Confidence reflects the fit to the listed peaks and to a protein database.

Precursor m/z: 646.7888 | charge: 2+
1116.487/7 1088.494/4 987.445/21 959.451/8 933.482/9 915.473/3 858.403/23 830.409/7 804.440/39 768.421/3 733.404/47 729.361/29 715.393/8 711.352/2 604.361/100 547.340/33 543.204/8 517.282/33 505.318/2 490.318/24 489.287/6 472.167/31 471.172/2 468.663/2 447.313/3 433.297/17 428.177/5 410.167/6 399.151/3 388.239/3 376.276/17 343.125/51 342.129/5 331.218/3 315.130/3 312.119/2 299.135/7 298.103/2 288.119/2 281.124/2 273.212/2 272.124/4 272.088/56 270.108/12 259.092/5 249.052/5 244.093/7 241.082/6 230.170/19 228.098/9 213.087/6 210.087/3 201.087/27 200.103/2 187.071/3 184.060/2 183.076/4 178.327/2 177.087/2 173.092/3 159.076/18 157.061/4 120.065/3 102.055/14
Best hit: (tmt)-TGEPDEEEGT [0.99]
Modifications: a TMT 6/10/11-plex tag on the N-terminus; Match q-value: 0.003; Protein match: Phospholemman (Fxyd1, Q9Z239); Position in protein: 70-79; Organism: Mus musculus; Measured neutral mass: 1291.563 Da; Peptide ends: one end was not made by the enzyme; Order taken from the database: P4-D5
Peak assignments: 120.065 is y1 +T | 177.087 is y2 +G | 331.218 is b1 +(tmt)-T | 388.239 is b2 +G | 517.282 is b3 +E | 729.361 is b5 +PD | 858.403 is b6 +E | 987.445 is b7 +E | 1116.487 is b8 +E | 102.055 is y1-18 | 159.076 is y2-18 | 288.119 is y3-18 | 711.352 is b5-18 | 489.287 is a3 | 830.409 is a6 | 959.451 is a7 | 1088.494 is a8 | 342.129 is int(EPD) | 399.151 is int(GEPD) | 471.172 is int(EPDE) | 230.170 is whole tag

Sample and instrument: This one is from Mus musculus. Sample details: strain: C57BL/6J; material: quadriceps muscle; extract: TiO2 phosphopeptide enrichment (acetyl-lysine flow-through); sex: male; mixed groups: young, aged, aged + Corylin, pooled reference. Protease used: trypsin. The spectra were recorded on Orbitrap Fusion Lumos.